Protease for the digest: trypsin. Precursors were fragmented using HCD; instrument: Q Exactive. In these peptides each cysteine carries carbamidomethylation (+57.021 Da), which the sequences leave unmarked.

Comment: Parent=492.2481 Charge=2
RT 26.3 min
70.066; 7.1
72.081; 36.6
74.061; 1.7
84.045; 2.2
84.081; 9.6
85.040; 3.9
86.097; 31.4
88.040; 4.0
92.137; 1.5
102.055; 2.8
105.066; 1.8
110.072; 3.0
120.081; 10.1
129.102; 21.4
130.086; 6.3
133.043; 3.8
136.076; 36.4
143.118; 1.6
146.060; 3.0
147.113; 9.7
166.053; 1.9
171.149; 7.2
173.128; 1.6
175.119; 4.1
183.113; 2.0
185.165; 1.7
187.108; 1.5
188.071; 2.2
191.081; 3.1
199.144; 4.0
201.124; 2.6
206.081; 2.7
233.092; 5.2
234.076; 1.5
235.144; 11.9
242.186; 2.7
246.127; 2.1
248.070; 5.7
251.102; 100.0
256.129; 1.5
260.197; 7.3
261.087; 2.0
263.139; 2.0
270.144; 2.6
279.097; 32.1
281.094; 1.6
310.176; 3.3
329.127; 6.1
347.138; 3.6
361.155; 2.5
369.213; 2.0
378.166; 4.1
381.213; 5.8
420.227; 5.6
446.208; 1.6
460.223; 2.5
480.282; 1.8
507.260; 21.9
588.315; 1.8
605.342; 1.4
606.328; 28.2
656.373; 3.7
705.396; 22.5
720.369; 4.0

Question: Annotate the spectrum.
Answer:
147.113 y_1
260.197 y_2
420.227 y_3
507.260 y_4
606.328 y_5
705.396 y_6
279.097 b_2
378.166 b_3
129.102 y_1-H2O
130.086 y_1-NH3
242.186 y_2-H2O
588.315 y_5-H2O
261.087 b_2-H2O
88.040 a_1
251.102 a_2
171.149 int VV-CO
187.108 int VS
199.144 int VV
235.144 int YV-CO
248.070 int SC
263.139 int YV
329.127 int VSC-H2O
347.138 int VSC
361.155 int SCL
446.208 int VVSC
460.223 int VSCL
72.081 immonium V
84.081 immonium K-NH3
86.097 immonium L/I
133.043 immonium C(cam)
136.076 immonium Y

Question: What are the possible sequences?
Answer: DYVVSCLK
Posterior probability: 99%
Competing matches: none found

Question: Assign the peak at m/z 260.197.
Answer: The peak at m/z 260.197 comes from y_2, that is, the last 2 residues (LK), charge 1+.

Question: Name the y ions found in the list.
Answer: y1, y2, y3, y4, y5 and y6.

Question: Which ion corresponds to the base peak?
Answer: It is a_2 at m/z 251.102: the first 2 residues (DY), charge 1+, minus CO.

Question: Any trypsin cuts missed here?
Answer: Missed cleavages: none.